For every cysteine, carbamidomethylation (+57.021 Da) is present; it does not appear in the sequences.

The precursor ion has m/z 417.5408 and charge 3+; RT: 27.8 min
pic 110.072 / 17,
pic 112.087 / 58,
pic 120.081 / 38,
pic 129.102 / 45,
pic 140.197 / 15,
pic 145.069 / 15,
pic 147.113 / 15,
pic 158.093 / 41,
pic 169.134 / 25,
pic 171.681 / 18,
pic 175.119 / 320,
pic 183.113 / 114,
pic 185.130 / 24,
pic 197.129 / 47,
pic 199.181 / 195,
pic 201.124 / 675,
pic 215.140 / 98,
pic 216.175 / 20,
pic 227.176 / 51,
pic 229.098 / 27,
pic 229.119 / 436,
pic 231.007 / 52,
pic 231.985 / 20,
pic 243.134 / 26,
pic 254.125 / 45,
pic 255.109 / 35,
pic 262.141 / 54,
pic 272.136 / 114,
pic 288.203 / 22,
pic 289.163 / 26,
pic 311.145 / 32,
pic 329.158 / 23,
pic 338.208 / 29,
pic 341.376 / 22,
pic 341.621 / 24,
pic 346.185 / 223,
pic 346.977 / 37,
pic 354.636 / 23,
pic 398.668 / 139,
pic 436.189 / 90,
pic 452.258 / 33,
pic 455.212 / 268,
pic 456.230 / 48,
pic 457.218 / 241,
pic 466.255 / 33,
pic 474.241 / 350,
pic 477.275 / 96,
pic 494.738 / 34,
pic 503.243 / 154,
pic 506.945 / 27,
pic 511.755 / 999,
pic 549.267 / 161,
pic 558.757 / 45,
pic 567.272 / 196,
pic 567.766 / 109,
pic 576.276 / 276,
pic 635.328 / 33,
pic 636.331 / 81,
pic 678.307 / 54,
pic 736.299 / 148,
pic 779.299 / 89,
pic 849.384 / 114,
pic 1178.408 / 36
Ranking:
1) [+42.0106]-GQLMTELFNR | very low
Measured neutral mass: 1249.601 Da
Ions assigned: 112.087 [Imm-R-NH3], 120.081 [Imm-F], 158.093 [y1-NH3], 175.119 [y1], 272.136 [y2-NH3], 289.163 [y2]

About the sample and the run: The sample derives from Homo sapiens. Dissociation method: HCD.